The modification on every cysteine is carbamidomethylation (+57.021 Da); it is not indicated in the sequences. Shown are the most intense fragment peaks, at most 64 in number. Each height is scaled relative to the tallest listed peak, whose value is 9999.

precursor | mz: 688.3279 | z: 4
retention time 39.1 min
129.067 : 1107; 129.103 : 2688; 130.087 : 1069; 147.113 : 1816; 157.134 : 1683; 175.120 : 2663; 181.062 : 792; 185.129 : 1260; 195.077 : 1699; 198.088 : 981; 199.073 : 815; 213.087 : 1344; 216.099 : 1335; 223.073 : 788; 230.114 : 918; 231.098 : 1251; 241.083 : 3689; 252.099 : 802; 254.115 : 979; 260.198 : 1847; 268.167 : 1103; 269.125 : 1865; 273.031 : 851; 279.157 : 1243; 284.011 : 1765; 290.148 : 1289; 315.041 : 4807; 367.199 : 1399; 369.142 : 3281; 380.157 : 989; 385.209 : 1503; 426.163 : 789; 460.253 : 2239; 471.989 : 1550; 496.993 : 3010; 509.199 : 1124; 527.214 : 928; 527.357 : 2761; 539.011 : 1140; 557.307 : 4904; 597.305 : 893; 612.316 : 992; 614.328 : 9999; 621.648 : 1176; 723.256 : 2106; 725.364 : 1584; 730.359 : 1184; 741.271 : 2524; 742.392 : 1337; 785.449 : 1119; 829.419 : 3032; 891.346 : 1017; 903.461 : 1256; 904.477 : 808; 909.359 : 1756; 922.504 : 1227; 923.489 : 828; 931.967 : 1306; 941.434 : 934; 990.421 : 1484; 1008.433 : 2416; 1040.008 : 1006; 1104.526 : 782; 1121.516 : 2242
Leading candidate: ETDHEEPAVLKEEQGTQSQGPGLDR, very high, 99%
Mods: none
Precursor mass error: +1.2 ppm
Matched intensity: 45%
Cleavages seen: 12 of 24
From protein: Potassium voltage-gated channel subfamily A member 5 (KCNA5, P22460)
Protein positions: 526-550
Species: Homo sapiens
What each peak is: y1 = 175.120; int(QS-H2O) = 198.088; b2-H2O = 213.087; int(QS) = 216.099; int(TQ) = 230.114; b2 = 231.098; int(PAV) = 268.167; y5++ = 279.157; y2 = 290.148; y4 = 460.253; y5 = 557.307; y6-NH3 = 597.305; y6 = 614.328; b6-H2O = 723.256; y7-NH3 = 725.364; b6 = 741.271; y7 = 742.392; y8 = 829.419; b8-H2O = 891.346; b8 = 909.359; b9-H2O = 990.421; b9 = 1008.433; b10 = 1121.516

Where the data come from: Material from Homo sapiens was analysed. Proteolytic enzyme: trypsin. MS/MS fragmentation: HCD.